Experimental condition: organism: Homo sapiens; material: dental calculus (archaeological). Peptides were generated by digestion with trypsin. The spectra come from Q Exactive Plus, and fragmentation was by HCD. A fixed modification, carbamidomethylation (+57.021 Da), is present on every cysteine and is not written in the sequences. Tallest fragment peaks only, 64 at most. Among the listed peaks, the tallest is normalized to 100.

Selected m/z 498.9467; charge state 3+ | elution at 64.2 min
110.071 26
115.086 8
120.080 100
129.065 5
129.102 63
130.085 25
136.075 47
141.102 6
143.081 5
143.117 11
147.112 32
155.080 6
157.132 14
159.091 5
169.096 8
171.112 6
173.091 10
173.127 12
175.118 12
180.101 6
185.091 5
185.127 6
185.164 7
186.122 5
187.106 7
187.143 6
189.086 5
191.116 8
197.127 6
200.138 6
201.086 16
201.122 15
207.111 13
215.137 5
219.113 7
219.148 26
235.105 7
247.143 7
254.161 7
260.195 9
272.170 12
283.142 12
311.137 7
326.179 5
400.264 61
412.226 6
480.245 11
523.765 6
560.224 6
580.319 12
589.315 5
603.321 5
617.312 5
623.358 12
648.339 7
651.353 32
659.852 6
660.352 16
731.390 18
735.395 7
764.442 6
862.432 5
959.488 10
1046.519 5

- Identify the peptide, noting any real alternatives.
  RPGTPAALAAEEALK
P(correct): 99%

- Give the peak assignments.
  y1-H2O 129.102
y1-NH3 130.085
y1 147.112
b2 254.161
y2 260.195
b7++ 326.179
b4 412.226
b6 580.319
y5 589.315
a7 623.358
b7 651.353
y6 660.352
y7 731.390
b8 764.442

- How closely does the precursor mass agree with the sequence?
  m/z (calc) = 498.9473; error = -1.3 ppm.

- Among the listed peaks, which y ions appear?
  y1, y2, y5, y6 and y7.